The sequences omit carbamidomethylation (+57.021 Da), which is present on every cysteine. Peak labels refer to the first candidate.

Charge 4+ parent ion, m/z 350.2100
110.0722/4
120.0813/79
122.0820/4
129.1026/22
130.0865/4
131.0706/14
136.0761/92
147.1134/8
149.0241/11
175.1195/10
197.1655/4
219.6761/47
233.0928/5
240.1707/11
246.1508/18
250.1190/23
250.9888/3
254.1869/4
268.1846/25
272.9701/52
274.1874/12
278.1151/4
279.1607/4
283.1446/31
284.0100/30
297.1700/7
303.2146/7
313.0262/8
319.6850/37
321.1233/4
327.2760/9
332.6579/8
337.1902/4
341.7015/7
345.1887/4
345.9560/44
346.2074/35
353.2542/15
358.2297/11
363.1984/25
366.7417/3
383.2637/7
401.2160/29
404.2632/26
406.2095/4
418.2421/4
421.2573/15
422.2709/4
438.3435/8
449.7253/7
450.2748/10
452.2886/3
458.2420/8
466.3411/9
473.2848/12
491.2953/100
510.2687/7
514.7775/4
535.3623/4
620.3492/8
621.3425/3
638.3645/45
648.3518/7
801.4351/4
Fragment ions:
147.1134 → y1 +K
303.2146 → y2 +R
404.2632 → y3 +T
491.2953 → y4 +S
246.1508 → y4^2+
638.3645 → y5 +F
319.6850 → y5^2+
801.4351 → y6 +Y
401.2160 → y6^2+
458.2420 → y7^2+ +N
514.7775 → y8^2+ +L
129.1026 → b2^2+ +KK
130.0865 → y1-NH3
473.2848 → y4-H2O
620.3492 → y5-H2O
621.3425 → y5-NH3
449.7253 → y7-NH3^2+
240.1707 → b2-NH3
353.2542 → b3-NH3
466.3411 → b4-NH3
345.9560 → precursor-NH3^4+
250.1190 → NY-CO internal
278.1151 → NY internal
345.1887 → STR internal
120.0813 → imm. F
136.0761 → imm. Y
346.2074 → precursor-NH3^4+ iso1
Peptide call: KKILNYFSTRK
Est. probability: 90%
Protein's organism: Homo sapiens; Observed mass: 1396.811 Da; Order not shown by the fragments: none

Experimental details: This sample is of Homo sapiens origin. Protease: trypsin. MS/MS fragmentation: HCD.